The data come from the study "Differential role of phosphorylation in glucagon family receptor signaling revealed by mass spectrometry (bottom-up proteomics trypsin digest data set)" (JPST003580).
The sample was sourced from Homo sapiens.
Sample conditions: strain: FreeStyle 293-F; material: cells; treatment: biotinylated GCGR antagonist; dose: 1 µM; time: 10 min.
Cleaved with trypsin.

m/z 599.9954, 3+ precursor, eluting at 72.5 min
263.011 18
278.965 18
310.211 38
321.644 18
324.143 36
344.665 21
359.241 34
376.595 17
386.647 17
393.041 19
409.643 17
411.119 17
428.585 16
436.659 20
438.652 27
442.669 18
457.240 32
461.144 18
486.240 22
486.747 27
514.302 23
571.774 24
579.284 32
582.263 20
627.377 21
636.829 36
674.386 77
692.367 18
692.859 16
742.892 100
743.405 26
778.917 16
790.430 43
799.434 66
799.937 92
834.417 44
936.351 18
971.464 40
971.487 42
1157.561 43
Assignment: SLLTLLWHC(cam)SLDALR (99%)
Mods: carbamidomethylation on C9; Molecular formula: C81H132N22O22S; Backbone bonds with an ion: 8 of 14; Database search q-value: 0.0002; Organism: Homo sapiens; Residues the ladder does not order: S1-L2, S10-D12, A13-R15
Assignments: y3 (359.241), y6 (674.386), y7 (834.417), y8(2+) (486.240), y9 (1157.561), y9(2+) (579.284), y11(2+) (692.367), y12(2+) (742.892), y13(2+) (799.434), y4-NH3 (457.240), y13-H2O(2+) (790.430), int. TLLW (514.302), y13(2+) iso1 (799.937)